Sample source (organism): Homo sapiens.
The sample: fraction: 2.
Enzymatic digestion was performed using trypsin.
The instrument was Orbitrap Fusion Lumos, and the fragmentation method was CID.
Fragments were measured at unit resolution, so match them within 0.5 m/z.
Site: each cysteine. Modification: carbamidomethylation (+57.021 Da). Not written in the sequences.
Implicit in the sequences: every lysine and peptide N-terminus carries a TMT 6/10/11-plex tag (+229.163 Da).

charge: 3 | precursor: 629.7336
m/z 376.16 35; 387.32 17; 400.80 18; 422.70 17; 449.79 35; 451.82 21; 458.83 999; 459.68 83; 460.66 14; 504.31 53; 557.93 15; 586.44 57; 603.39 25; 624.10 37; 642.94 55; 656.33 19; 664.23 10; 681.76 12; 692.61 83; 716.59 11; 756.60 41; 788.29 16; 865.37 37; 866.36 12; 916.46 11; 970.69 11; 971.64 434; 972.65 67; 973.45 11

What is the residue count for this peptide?
The peptide has 11 residues.

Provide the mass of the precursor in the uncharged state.
1886.179 Da, calculated as (m/z − 1.00728) × 3.

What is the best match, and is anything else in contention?
TKIDPSALVQK
Estimated probability: 0.99
Other contenders: none

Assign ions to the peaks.
376.16: y1, 504.31: y2, 603.39: y3, 971.64: y7, 458.83: b4++, 642.94: b8++, 692.61: b9++, 756.60: b10++, 972.65: y7 isotope

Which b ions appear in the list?
b4, b8, b9 and b10.

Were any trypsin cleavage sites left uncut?
Count: 1. Location: after K2.

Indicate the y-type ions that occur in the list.
y1, y2, y3 and y7.

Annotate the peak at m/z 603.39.
m/z 603.39 is due to y3, that is, the last 3 residues (VQK), charge 1+.